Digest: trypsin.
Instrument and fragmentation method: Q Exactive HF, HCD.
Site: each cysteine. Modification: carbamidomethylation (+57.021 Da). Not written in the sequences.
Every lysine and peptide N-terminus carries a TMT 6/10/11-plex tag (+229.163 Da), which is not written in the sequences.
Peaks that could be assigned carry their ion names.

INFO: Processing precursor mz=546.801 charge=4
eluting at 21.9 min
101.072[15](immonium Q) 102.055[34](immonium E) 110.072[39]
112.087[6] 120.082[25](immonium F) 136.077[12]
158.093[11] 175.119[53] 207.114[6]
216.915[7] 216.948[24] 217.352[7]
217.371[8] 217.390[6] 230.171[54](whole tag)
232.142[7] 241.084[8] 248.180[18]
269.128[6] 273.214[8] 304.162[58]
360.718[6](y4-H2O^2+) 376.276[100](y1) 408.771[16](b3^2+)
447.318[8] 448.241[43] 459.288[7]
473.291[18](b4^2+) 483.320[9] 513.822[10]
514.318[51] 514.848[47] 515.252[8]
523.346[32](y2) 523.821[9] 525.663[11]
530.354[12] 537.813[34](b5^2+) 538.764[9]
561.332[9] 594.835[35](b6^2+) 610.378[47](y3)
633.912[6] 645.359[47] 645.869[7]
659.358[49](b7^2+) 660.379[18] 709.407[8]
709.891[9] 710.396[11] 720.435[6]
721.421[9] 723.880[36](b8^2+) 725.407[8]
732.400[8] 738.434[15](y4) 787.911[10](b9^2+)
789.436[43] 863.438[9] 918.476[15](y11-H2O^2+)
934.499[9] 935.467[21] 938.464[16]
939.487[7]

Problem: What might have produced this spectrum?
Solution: TQKEENEEQSFK
Estimated confidence: secure